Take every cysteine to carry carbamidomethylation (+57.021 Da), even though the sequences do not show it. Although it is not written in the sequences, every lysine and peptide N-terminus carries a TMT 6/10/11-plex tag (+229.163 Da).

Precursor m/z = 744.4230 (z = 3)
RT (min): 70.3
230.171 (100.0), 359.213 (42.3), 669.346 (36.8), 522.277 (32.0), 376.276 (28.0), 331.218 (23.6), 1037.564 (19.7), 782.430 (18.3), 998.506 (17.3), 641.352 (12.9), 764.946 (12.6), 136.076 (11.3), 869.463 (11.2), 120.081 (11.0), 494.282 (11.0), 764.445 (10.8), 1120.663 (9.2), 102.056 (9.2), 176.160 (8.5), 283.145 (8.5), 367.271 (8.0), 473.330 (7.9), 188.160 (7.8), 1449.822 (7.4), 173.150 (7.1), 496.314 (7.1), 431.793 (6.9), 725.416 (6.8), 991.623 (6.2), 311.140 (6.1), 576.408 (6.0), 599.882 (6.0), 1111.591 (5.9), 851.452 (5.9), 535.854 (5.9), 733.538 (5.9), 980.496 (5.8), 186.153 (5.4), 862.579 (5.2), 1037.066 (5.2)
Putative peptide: EYFLSEIEEEKK
Match confidence: confident
Close rivals: nothing close
PTMs: only the fixed ones
Explained intensity: 82%
Bond coverage: 11 of 11
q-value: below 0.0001
Organism: Mus musculus
Order not fixed by the main ion series: none
Peak identities:
230.171 (100.0) intact tag, 359.213 (42.3) b1, 669.346 (36.8) b3, 522.277 (32.0) b2, 376.276 (28.0) y1, 331.218 (23.6) a1, 1037.564 (19.7) unassigned, 782.430 (18.3) b4, 998.506 (17.3) b6, 641.352 (12.9) a3, 764.946 (12.6) unassigned, 136.076 (11.3) imm. Y, 869.463 (11.2) b5, 120.081 (11.0) imm. F, 494.282 (11.0) a2, 764.445 (10.8) unassigned, 1120.663 (9.2) y5, 102.056 (9.2) imm. E, 176.160 (8.5) unassigned, 283.145 (8.5) int. YF-CO, 367.271 (8.0) y2++, 473.330 (7.9) unassigned, 188.160 (7.8) unassigned, 1449.822 (7.4) y8, 173.150 (7.1) unassigned, 496.314 (7.1) y4++, 431.793 (6.9) y3++, 725.416 (6.8) y8++, 991.623 (6.2) y4, 311.140 (6.1) int. YF, 576.408 (6.0) unassigned, 599.882 (6.0) unassigned, 1111.591 (5.9) b7, 851.452 (5.9) b5-H2O, 535.854 (5.9) unassigned, 733.538 (5.9) y2, 980.496 (5.8) b6-H2O, 186.153 (5.4) unassigned, 862.579 (5.2) y3, 1037.066 (5.2) unassigned

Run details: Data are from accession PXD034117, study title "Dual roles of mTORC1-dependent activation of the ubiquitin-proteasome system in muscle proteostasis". Sampled organism(s): Mus musculus. Recorded for this sample: material: skeletal muscle. The protein sample was treated with trypsin for digestion. Instrument: Q Exactive HF.